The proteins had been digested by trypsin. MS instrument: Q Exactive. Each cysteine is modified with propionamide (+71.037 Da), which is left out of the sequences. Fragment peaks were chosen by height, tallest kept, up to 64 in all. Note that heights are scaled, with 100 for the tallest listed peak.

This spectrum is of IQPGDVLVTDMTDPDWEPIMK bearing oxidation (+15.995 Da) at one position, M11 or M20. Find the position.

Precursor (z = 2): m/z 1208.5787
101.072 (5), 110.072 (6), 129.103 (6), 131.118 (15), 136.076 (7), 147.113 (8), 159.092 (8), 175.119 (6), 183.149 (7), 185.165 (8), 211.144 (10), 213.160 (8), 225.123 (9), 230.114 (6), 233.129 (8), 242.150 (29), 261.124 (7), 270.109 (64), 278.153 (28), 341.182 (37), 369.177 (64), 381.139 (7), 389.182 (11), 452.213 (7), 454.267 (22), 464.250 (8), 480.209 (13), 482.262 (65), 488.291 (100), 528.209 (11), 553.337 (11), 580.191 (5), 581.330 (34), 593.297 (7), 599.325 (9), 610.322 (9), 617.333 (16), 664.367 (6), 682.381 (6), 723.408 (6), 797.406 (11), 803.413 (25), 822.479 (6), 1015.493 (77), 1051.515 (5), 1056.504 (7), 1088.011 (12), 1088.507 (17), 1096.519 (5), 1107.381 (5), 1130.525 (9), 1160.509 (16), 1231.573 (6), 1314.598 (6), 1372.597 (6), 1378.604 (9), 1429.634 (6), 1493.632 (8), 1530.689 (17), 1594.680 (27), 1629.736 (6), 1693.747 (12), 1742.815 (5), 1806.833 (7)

y_2 at 278.153, y_4 at 488.291 and y_8 at 1015.493 can be matched with the modification on M11, but not with it on M20. IQPGDVLVTDM[+15.9949]TDPDWEPIMK, modified at M11.

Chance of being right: 0.99
Fragment annotation: y_4 488.291; y_8 1015.493; int. PGDVL 482.262; int. PGD 270.109; int. PGDV 369.177; int. PGDVLV 581.330; b_2 242.150; y_2 278.153; y_13 1594.680; y_6 803.413; y_19++ M+1 1088.507; y_13-CH4SO 1530.689; y_5 617.333; y_14 1693.747; y_19++ 1088.011; int. PDWE 528.209; int. PI 211.144; b_6 610.322; b_2-NH3 225.123; y_11 1378.604; y_5-H2O 599.325; y_9 1130.525; int. VL 213.160; imm W 159.092; y_1 147.113; y_12 1493.632; int. VL-CO 185.165; b_6-NH3 593.297; int. PI-CO 183.149; y_15 1806.833; y_2-NH3 261.124; y_1-H2O 129.103; y_10 1231.573; b_7 723.408; y_11-CH4SO 1314.598; b_8 822.479; y_12-CH4SO 1429.634; imm Q 101.072